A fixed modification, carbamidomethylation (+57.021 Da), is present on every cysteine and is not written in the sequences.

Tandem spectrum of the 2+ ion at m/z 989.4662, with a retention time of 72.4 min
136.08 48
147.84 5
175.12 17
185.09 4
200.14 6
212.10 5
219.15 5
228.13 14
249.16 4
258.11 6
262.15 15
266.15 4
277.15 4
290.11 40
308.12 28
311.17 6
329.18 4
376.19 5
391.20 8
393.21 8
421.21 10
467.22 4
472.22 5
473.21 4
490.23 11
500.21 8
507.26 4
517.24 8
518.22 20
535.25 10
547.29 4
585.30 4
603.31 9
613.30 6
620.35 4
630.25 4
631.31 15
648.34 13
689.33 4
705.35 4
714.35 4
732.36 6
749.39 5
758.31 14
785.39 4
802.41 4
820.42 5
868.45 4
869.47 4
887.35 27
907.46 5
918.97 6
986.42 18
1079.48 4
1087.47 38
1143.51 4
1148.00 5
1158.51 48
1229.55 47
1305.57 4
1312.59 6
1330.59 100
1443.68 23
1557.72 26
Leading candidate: GSYLNITAATVEQM[Dioxidation]YER (high, 90%)
Formula: C84H132N22O31S
Calculated monoisotopic mass: 1976.9150 Da
Error: +1.5 ppm
Explained intensity: 81%
Backbone bonds with an ion: 13 of 16
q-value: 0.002
Protein match: Ribulose bisphosphate carboxylase large chain (rbcL, P24313)
Location: 241-257
Protein's organism: Ectocarpus siliculosus
Measured neutral mass: 1976.918 Da
Identified fragments:
136.08 48 imm(Y)
147.84 5 unknown
175.12 17 y_1
185.09 4 unknown
200.14 6 LN-CO internal
212.10 5 unknown
219.15 5 unknown
228.13 14 LN internal
249.16 4 YL-CO internal
258.11 6 EQ internal
262.15 15 unknown
266.15 4 unknown
277.15 4 YL internal
290.11 40 b_3-H2O
308.12 28 b_3
311.17 6 NIT-H2O internal
329.18 4 NIT internal
376.19 5 unknown
391.20 8 YLN internal
393.21 8 a_4
421.21 10 b_4
467.22 4 y_3
472.22 5 unknown
473.21 4 unknown
490.23 11 unknown
500.21 8 unknown
507.26 4 a_5
517.24 8 b_5-H2O
518.22 20 b_5-NH3
535.25 10 b_5
547.29 4 unknown
585.30 4 unknown
603.31 9 unknown
613.30 6 unknown
620.35 4 unknown
630.25 4 y_4
631.31 15 b_6-NH3
648.34 13 b_6
689.33 4 unknown
705.35 4 unknown
714.35 4 unknown
732.36 6 b_7-NH3
749.39 5 b_7
758.31 14 y_5
785.39 4 unknown
802.41 4 b_8-H2O
820.42 5 b_8
868.45 4 unknown
869.47 4 unknown
887.35 27 y_6
907.46 5 unknown
918.97 6 unknown
986.42 18 y_7
1079.48 4 unknown
1087.47 38 y_8
1143.51 4 unknown
1148.00 5 unknown
1158.51 48 y_9
1229.55 47 y_10
1305.57 4 unknown
1312.59 6 y_11-H2O
1330.59 100 y_11
1443.68 23 y_12
1557.72 26 y_13

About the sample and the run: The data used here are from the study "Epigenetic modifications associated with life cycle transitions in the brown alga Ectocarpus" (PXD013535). Biological source: Ectocarpus siliculosus. The study surveys histone post-translational modifications in the brown alga Ectocarpus by mass spectrometry of gel-purified histones. It combines this census with ChIP-seq and RNA-seq of sporophyte and gametophyte generations to relate histone marks to generation-biased gene expression. The deposited runs are identification runs. The sample: strain: Ec32; material: histones from isolated nuclei; extract: acid-extracted histones, SDS-PAGE gel band, protease digest. The proteins had been digested by trypsin. MS2 spectra: HCD, acquired on Q Exactive HF-X.